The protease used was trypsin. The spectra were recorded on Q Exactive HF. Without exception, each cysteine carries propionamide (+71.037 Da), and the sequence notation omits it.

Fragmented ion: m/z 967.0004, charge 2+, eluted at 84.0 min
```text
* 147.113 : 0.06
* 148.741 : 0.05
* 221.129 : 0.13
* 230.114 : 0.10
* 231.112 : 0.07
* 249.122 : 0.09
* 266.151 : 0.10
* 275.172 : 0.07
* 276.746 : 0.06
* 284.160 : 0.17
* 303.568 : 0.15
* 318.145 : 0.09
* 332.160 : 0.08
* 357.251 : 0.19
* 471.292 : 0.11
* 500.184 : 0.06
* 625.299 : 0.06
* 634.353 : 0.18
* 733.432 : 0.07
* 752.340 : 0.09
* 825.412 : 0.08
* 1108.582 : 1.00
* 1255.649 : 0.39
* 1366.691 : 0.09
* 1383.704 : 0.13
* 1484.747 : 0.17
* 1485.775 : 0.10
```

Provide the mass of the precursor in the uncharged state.
With 1.00728 as the proton mass, (m/z − 1.00728) × 2 = 1931.986 Da.

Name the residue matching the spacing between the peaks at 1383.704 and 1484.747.
The spacing comes out at 101.043. That corresponds to threonine (T), residue mass 101.048.

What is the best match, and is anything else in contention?
LSTFTQFPFMVYNPLK
Est. probability: 99%

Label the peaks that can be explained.
- y1, 147.11
- y3, 357.25
- y4, 471.29
- y5, 634.35
- y6, 733.43
- y9, 1108.58
- y10, 1255.65
- y11, 1383.70
- y12, 1484.75
- b7, 825.41
- y11-NH3, 1366.69
- b3-H2O, 284.16
- int TF-CO, 221.13
- int TQ, 230.11
- int TF-H2O, 231.11
- int TF, 249.12
- int PFMVYN, 752.34

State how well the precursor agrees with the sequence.
Computed m/z 967.0000, giving +0.4 ppm error.

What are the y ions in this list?
y1, y3, y4, y5, y6, y9, y10, y11 and y12.

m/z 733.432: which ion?
m/z 733.432 is labelled y6, which refers to the last 6 residues (VYNPLK), charge 1+.

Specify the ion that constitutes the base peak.
At m/z 1108.582: y9, corresponding to the last 9 residues (PFMVYNPLK), charge 1+.